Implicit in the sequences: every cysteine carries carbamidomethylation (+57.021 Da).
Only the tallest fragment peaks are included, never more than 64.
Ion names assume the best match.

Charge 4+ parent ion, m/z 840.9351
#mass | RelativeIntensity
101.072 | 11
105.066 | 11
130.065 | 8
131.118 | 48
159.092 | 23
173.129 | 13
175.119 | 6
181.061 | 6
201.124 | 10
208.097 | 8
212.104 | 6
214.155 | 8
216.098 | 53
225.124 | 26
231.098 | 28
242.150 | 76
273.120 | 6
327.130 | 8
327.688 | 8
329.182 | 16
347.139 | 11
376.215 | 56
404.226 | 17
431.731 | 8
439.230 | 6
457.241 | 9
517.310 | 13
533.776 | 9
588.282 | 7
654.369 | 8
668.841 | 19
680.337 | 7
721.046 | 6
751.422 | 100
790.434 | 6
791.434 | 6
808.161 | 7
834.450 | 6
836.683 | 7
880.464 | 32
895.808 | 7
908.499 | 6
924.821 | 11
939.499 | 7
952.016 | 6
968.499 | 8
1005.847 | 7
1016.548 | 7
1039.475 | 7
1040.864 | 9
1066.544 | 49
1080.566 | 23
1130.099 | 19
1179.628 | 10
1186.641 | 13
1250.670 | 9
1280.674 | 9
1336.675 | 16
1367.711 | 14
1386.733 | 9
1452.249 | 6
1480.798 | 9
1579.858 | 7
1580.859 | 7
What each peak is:
101.072  immonium Q
159.092  immonium W
173.129  internal-LS-CO
175.119  y1
201.124  internal-LS
214.155  a2
216.098  internal-QS
225.124  b2-NH3
242.150  b2
273.120  internal-SGQ
327.688  y5^2+
329.182  b3
347.139  internal-SQM
376.215  y6^2+
404.226  y3
431.731  y7-H2O^2+
439.230  b4-H2O
457.241  b4
517.310  y4
533.776  y8^2+
588.282  b5
654.369  y5
751.422  y6
790.434  y13^2+
791.434  y20^3+
880.464  y7
895.808  y23^3+
908.499  y15^2+
924.821  y24^3+
952.016  y16^2+
968.499  y25^3+
1066.544  y8
1080.566  y18^2+
1130.099  y19^2+
1179.628  y9
1186.641  y20^2+
1250.670  y21^2+
1280.674  y10
1367.711  y11
1386.733  y24^2+
1452.249  y25^2+
1480.798  y12
1579.858  y13
1580.859  y13 13C
Proposed peptide: LQSQMSGQQLVEQSHVVLSTLWEPHITQR picked at isotope +1 [90%]
Modifications: none
Share of listed intensity explained: 77%
Bond coverage: 23 of 28
Taxon: Homo sapiens

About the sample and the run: The sample material stems from Homo sapiens. Recorded for this sample: material: kidney tissue; method: LC-MS/MS, Q Exactive HF. The sample was digested using trypsin. Fragmented using HCD.